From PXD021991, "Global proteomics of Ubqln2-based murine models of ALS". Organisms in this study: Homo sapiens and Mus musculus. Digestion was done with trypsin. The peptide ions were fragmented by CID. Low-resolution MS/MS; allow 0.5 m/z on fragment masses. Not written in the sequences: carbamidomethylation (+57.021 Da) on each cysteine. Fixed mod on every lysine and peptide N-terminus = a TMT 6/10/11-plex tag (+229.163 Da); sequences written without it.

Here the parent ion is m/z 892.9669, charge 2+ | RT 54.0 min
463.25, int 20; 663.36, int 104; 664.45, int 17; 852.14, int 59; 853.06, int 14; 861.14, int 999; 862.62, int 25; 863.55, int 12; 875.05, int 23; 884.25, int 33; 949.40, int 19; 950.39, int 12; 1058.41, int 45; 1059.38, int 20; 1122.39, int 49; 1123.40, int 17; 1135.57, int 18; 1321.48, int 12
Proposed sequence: SM(ox)WSVNGDSISK
Reliability: 0.90
PTMs: oxidation on M2; Precursor mass error: +0.7 ppm; Share of listed intensity explained: 15%; Observed mass: 1783.919 Da; Stretches of unproven order: S1-N6, G7-D8, S9-I10, S11-K12
Peak assignments:
ion	m/z
y2	463.25
y4	663.36
y4 isotope	664.45
b6	950.39
b8	1122.39
b8 isotope	1123.40